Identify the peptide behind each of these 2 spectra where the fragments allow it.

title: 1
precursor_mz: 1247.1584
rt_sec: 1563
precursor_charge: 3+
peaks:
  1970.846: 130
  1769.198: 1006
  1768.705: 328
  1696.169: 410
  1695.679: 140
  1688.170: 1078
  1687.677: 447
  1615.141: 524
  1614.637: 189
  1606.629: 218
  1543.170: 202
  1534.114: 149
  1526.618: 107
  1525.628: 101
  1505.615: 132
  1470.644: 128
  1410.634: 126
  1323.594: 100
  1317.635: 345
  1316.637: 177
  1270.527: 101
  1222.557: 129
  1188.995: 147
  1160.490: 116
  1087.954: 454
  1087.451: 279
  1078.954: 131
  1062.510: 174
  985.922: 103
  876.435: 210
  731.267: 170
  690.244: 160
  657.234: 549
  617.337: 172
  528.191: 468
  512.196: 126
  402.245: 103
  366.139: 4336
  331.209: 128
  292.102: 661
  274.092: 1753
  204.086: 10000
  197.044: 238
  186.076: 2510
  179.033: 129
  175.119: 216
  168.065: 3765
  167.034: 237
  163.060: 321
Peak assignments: none
Top candidate: no confident match

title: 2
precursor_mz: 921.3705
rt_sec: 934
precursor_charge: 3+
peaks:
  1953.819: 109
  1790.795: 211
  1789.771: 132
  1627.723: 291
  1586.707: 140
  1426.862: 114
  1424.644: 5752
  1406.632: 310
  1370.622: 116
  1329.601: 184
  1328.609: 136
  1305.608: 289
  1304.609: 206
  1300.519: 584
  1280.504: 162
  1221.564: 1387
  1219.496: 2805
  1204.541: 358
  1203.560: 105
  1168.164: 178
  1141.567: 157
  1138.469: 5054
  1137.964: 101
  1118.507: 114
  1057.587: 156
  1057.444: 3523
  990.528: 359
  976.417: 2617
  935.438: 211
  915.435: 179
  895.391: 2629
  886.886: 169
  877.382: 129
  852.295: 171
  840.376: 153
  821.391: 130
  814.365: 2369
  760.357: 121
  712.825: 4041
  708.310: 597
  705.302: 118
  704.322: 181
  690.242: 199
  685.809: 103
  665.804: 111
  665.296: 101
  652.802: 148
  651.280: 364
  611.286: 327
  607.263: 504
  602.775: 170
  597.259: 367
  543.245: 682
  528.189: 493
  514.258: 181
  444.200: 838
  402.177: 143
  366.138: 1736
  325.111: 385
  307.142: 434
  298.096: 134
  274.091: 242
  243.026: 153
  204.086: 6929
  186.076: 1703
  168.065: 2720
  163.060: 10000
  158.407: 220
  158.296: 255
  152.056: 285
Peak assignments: 307.14 [y_2], 444.20 [y_3], 607.26 [y_4], 708.31 [y_5], 821.39 [y_6], 935.44 [y_7], 514.26 [b_5], 915.44 [b_8], 760.36 [b_7-H2O], 1057.44 [b_9-H2O], 168.07 [ox HexNAc-2H2O], 186.08 [ox HexNAc-H2O], 204.09 [ox HexNAc], 366.14 [ox HexHexNAc], 528.19 [ox Hex2HexNAc], 543.25 [Y2(3+)], 597.26 [Y3(3+)], 611.29 [Y0(2+)], 651.28 [Y4(3+)], 705.30 [Y5(3+)], 712.83 [Y1(2+)], 814.37 [Y2(2+)], 895.39 [Y3(2+)], 976.42 [Y4(2+)], 1221.56 [Y0], 1424.64 [Y1], 1627.72 [Y2], 1789.77 [Y3], 298.10 [int(HC(+57.02))], 402.18 [int(TYH)]
Top candidate: ASQN(+1540.53)ITYHC(+57.02)K, 90%

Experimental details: Protein cleavage by trypsin. Fragmented by HCD.